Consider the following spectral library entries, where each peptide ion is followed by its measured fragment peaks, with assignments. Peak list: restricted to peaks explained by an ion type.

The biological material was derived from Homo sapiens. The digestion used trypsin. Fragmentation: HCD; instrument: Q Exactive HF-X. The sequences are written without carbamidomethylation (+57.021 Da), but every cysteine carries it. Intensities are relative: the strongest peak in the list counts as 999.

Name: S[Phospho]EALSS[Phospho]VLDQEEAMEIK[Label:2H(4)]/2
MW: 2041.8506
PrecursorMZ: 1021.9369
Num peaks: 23
201.125 71 internal LS
264.224 134 y2
270.110 460 b3-H3PO4
297.049 248 b2
340.090 110 a3
368.086 999 b3
375.255 99 y3-H2O
383.193 186 b4-H3PO4
393.267 102 y3
470.227 74 b5-H3PO4
481.172 69 b4
524.307 103 y4
595.344 99 y5
724.388 139 y6
853.426 149 y7
964.454 117 y8-NH3
981.490 203 y8
1096.514 528 y9
1209.601 502 y10
1308.659 107 y11
1377.700 102 y12-H3PO4
1464.737 309 y13-H3PO4
1475.685 101 y12
Reliability: 98%

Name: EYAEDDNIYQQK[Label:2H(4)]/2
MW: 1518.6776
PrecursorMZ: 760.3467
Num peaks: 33
201.087 309 internal AE
207.115 45 internal YA-CO
230.078 46 internal DN
235.109 62 internal YA
261.189 109 y2-H2O
262.170 182 y2-NH3
265.119 999 a2
275.103 181 b2-H2O
279.197 210 y2
292.129 90 internal YQ
293.113 288 b2
316.114 100 internal AED
345.103 70 internal DDN
346.140 217 b3-H2O
364.151 86 b3
389.246 186 y3-H2O
390.228 211 y3-NH3
407.256 177 y3
420.190 42 internal YQQ
458.189 79 internal DDNI
475.185 61 b4-H2O
553.295 64 y4-NH3
570.319 648 y4
683.407 125 y5
797.448 219 y6
912.475 220 y7
932.366 104 b8-H2O
1010.482 64 y8-NH3
1027.501 491 y8
1138.529 99 y9-H2O
1139.518 91 y9-NH3
1156.545 361 y9
1227.581 446 y10
Reliability: 99%

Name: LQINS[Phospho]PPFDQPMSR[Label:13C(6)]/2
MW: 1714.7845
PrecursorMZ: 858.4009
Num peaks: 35
214.156 47 a2
225.124 142 b2-NH3
228.136 33 internal IN
242.150 797 b2
268.172 63 y2
355.235 92 b3
399.213 22 y3
457.208 52 internal PPFD
469.278 30 b4
492.236 41 y8²⁺
496.266 515 y4
538.299 78 b5-H3PO4
540.767 337 y9²⁺
575.277 204 y10-H3PO4²⁺
585.271 51 internal PPFDQ
606.312 41 y5-H2O
607.298 69 y5-NH3
624.325 429 y5
632.301 120 y11-H3PO4²⁺
635.353 22 b6-H3PO4
688.840 28 y12-H3PO4²⁺
739.354 106 y6
809.417 37 precursor-H3PO4²⁺
886.421 92 y7
983.473 325 y8
994.502 26 b9-H3PO4
1062.514 49 y9-H2O
1063.499 54 y9-NH3
1080.527 999 y9
1122.561 29 b10-H3PO4
1149.546 244 y10-H3PO4
1263.592 366 y11-H3PO4
1361.579 76 y11
1376.679 167 y12-H3PO4
1474.661 57 y12
Reliability: 99%

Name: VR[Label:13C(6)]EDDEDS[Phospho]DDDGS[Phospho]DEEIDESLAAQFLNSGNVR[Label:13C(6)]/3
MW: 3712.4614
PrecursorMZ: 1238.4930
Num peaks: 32
280.208 217 y2
314.100 258 internal DES-H2O
332.109 157 internal DES
451.275 273 y4
506.271 172 b4
538.305 999 y5
621.293 380 b5
652.352 342 y6
750.343 231 b6
765.422 325 y7
865.367 426 b7
912.497 532 y8
934.396 146 b8-H3PO4
938.803 576 b16-H3PO4²⁺
995.362 191 b17-H3PO4²⁺
1023.542 212 y9-NH3
1040.551 360 y9
1049.422 185 b9-H3PO4
1052.867 214 b18-H3PO4²⁺
1094.594 139 y10-NH3
1111.603 572 y10
1147.409 137 b9
1164.460 200 b10-H3PO4
1182.649 442 y11
1262.432 268 b10
1279.466 308 b11-H3PO4
1377.461 206 b11
1618.530 172 b14-H3PO4
1747.564 153 b15-H3PO4
1876.591 344 b16-H3PO4
1974.577 186 b16
1989.699 182 b17-H3PO4
Reliability: 99%

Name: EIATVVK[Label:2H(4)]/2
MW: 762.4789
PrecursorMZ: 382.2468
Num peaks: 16
215.140 578 a2
225.125 115 b2-H2O
232.197 98 y2-H2O
243.135 89 b2
250.207 585 y2
252.177 62 y5-H2O²⁺
254.151 413 internal ATV-H2O
261.184 45 y5²⁺
272.161 160 internal ATV
296.160 127 b3-H2O
349.275 326 y3
371.231 86 internal ATVV
397.207 67 b4-H2O
450.326 401 y4
503.351 201 y5-H2O
521.361 999 y5
Reliability: 95%